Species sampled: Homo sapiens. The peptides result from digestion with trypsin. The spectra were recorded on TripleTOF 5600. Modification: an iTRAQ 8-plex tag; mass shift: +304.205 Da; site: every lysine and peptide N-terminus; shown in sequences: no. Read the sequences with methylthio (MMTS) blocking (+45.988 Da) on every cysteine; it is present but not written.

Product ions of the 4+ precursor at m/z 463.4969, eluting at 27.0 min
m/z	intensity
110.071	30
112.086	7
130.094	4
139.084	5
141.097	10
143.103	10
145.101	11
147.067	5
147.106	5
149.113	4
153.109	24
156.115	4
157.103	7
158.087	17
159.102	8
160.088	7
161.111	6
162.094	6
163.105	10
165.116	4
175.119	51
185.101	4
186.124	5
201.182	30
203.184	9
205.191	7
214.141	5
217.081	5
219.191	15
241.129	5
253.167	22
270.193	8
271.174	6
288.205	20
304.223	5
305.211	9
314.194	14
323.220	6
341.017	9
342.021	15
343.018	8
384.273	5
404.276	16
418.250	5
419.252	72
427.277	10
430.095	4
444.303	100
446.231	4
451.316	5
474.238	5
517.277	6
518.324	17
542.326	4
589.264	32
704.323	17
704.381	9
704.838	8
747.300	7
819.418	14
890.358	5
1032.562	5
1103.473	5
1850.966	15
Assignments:
175.12	y1
444.30	y3
1032.56	y8
419.25	b1
518.32	b2
704.38	b4
819.42	b5
704.32	b10^2
314.19	y2-NH3
427.28	y3-NH3
214.14	y3-NH3^2
1850.97	precursor
112.09	imm. R-NH3
305.21	tag ion
Peptide matches:
#1 NVADDTRSEDLRR (almost certain)
Mods: only the fixed ones | Chemical formula: C67[13C]7H127N26[15N]O28 | Theoretical neutral mass: 1849.9549 Da | Intensity explained: 43% | Bonds covered: 6 of 12 | From protein: Serine/arginine-rich splicing factor 10 (SRSF10, O75494) | Taxon: Homo sapiens | Observed mass: 1849.958 Da | Order not fixed by the main ion series: A3-D4, T6-D10, L11-R12